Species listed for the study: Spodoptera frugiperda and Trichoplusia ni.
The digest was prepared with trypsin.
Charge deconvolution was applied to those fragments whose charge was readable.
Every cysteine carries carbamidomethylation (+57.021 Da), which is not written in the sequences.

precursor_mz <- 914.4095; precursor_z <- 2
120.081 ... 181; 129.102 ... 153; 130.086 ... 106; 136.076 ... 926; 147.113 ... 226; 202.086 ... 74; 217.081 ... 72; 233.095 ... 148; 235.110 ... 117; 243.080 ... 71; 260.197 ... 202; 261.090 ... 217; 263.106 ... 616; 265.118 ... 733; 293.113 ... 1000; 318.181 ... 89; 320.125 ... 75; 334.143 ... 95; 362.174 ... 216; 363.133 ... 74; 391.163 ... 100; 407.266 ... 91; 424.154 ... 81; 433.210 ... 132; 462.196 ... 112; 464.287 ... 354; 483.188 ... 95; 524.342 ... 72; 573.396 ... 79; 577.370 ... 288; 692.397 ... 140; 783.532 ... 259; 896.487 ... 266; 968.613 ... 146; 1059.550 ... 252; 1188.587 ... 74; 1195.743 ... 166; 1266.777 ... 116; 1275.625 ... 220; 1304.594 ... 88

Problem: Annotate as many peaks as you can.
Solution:
- y1 +K, 147.113
- y2 +L, 260.197
- y3 +F, 407.266
- y4 +G, 464.287
- y5 +I, 577.370
- y6 +D, 692.397
- y8 +GF, 896.487
- y9 +Y, 1059.550
- y10 +E, 1188.587
- y11 +S, 1275.625
- b2 +YE, 293.113
- b3 +M, 424.154
- y1-H2O, 129.102
- y1-NH3, 130.086
- a2, 265.118
- int. ES, 217.081
- int. EM-CO, 233.095
- int. EM-H2O, 243.080
- int. EM, 261.090
- int. IGF, 318.181
- int. GFD, 320.125
- int. GFDI, 433.210
- int. YGFD, 483.188
- immonium F, 120.081
- immonium Y, 136.076

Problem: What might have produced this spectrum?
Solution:
- YEMESEYGFDIGFLK - confident

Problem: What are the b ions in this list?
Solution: b2 and b3.

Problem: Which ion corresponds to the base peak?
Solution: The peak at m/z 293.113 belongs to b2, i.e. the first 2 residues (YE), charge 1+.

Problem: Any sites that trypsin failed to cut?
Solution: It has none.

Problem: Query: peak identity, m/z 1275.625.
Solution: The peak at m/z 1275.625 comes from y11, that is, the last 11 residues (SEYGFDIGFLK), charge 1+.